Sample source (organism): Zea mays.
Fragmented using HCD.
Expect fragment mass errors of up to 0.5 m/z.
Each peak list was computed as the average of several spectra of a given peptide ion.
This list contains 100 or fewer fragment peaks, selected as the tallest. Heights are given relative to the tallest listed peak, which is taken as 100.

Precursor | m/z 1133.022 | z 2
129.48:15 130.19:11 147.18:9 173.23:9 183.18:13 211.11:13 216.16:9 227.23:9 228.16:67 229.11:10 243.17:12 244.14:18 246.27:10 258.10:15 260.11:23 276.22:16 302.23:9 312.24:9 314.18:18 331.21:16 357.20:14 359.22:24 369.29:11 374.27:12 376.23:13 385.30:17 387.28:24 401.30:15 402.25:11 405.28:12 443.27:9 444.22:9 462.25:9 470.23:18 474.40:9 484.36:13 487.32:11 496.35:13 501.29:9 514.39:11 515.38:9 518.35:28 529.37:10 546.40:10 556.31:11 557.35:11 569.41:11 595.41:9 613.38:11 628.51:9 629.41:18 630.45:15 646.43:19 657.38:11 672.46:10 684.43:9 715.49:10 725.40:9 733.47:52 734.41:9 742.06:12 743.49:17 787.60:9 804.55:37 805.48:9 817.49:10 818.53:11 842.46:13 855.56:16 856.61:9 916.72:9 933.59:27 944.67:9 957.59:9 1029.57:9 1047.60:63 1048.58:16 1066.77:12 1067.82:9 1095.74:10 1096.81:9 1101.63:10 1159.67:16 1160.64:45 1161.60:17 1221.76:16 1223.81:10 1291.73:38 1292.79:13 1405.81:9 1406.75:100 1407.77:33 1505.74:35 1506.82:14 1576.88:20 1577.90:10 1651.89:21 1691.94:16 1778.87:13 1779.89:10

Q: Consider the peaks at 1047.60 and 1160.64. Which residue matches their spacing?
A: For a gap of 113.04, the match is leucine or isoleucine (L/I), with residue mass 113.08.

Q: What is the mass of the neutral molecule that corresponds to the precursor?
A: 2264.029 Da; that is (m/z − 1.00728) times 2.

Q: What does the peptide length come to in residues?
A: Peptide length = 20 residues.

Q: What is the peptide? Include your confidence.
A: LNMQSDAVDMLNEASQLEEK (prob. 99%)

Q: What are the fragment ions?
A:
147.18 y1
276.22 y2
405.28 y3
518.35 y4
646.43 y5
733.47 y6
804.55 y7
933.59 y8
1047.60 y9
1160.64 y10
1291.73 y11
1406.75 y12
1505.74 y13
1576.88 y14
1691.94 y15
1778.87 y16
228.16 b2
359.22 b3
487.32 b4
130.19 y1-NH3
387.28 y3-H2O
629.41 y5-NH3
715.49 y6-H2O
1029.57 y9-H2O
211.11 b2-NH3
470.23 b4-NH3
556.31 b5-H2O
557.35 b5-NH3
842.46 b8-NH3
331.21 a3
546.40 a5
734.41 y6 isotope
805.48 y7 isotope
1048.58 y9 isotope
1161.60 y10 isotope
1292.79 y11 isotope
1407.77 y12 isotope
1506.82 y13 isotope
1577.90 y14 isotope
1779.89 y16 isotope

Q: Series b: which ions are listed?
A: b2, b3 and b4.

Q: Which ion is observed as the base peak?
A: m/z: 1406.75 | Ion: y12 | Description: the last 12 residues (DMLNEASQLEEK), charge 1+

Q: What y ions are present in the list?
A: y1, y2, y3, y4, y5, y6, y7, y8, y9, y10, y11, y12, y13, y14, y15 and y16.

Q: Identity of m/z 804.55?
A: The ion y7 accounts for m/z 804.55: the last 7 residues (ASQLEEK), charge 1+.